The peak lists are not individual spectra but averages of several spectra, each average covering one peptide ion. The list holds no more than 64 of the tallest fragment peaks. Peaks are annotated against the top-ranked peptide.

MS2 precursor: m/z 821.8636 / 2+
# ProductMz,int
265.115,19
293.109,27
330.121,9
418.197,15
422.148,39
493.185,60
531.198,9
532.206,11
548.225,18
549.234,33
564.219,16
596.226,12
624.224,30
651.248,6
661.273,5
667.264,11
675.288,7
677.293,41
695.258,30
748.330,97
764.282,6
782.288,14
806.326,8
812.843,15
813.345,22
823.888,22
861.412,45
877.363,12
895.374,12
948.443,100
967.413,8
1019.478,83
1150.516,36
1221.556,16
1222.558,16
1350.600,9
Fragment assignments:
y3	418.197
y4	549.234
y5	677.293
y6	748.330
y7	861.412
y8	948.443
y9	1019.478
y10	1150.516
y11	1221.556
y12	1350.600
b2	293.109
b3	422.148
b4	493.185
b5	624.224
b6	695.258
b7	782.288
b8	895.374
y4-NH3	532.206
b7-H2O	764.282
b8-H2O	877.363
a2	265.115
a5	596.226
a6	667.264
parent-H2O(2+)	812.843
parent-NH3(2+)	813.345
internal EEA	330.121
y11 isotope	1222.558
First choice: YEEAMASLAQMENR [99%]
PTMs: none; Elemental formula: C67H107N19O25S2; Calculated mass: 1641.7127 Da; Share of listed intensity explained: 89%; Bond coverage: 10 of 13

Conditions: Species of origin: Zea mays. Fragmentation: CID.